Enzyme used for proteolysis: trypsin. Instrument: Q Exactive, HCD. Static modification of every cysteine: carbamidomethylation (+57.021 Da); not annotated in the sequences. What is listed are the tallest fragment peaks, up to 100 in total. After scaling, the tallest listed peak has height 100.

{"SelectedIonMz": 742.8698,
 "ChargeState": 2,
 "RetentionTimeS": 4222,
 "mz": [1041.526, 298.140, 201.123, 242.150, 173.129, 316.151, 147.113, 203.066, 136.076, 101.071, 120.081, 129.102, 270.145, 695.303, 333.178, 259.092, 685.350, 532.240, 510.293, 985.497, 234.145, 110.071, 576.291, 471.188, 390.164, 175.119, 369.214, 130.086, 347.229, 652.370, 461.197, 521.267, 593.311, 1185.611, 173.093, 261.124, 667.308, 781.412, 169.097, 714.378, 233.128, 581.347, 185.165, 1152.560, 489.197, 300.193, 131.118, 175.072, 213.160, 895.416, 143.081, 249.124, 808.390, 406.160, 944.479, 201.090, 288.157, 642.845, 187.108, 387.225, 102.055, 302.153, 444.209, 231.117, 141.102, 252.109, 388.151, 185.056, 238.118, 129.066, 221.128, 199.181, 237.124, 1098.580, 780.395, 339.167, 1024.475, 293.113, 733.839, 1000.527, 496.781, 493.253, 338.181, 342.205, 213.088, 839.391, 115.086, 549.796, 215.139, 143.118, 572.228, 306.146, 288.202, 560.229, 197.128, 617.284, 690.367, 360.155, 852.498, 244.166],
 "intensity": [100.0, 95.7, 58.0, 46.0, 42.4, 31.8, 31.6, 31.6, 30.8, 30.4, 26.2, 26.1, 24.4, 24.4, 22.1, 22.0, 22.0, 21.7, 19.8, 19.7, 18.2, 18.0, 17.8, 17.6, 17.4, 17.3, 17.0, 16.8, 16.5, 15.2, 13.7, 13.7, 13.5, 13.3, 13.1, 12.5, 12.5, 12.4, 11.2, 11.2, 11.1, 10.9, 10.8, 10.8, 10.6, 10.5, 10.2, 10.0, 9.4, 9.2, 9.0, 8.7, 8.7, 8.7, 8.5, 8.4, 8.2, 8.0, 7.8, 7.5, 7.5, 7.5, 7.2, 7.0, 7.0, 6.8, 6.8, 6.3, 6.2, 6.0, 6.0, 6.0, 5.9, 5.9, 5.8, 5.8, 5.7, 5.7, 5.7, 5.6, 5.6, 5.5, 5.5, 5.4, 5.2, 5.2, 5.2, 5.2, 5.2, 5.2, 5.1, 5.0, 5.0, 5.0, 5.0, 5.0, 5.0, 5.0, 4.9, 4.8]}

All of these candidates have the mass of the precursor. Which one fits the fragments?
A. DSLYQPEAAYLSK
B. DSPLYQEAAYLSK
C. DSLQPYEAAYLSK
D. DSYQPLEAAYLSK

C - DSLQPYEAAYLSK. Matched fragment ions of the b and y series: 9 for A, 10 for B, 13 for C and 8 for D.

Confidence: very high, 99%
Peak assignments:
ion	m/z
imm(Q)	101.07
imm(E)	102.06
y(1)-H2O	129.10
y(1)-NH3	130.09
imm(Y)	136.08
y(1)	147.11
a(2)	175.07
b(2)-H2O	185.06
b(2)	203.07
y(2)	234.15
a(3)	288.16
b(3)-H2O	298.14
int. AAY	306.15
b(3)	316.15
y(3)	347.23
int. PYE	390.16
b(4)	444.21
y(4)	510.29
y(9)++	521.27
int. PYEAA	532.24
y(10)-H2O++	576.29
y(6)	652.37
y(12)++	685.35
int. PYEAAY	695.30
y(7)	781.41
y(8)	944.48
y(9)	1041.53
y(10)-NH3	1152.56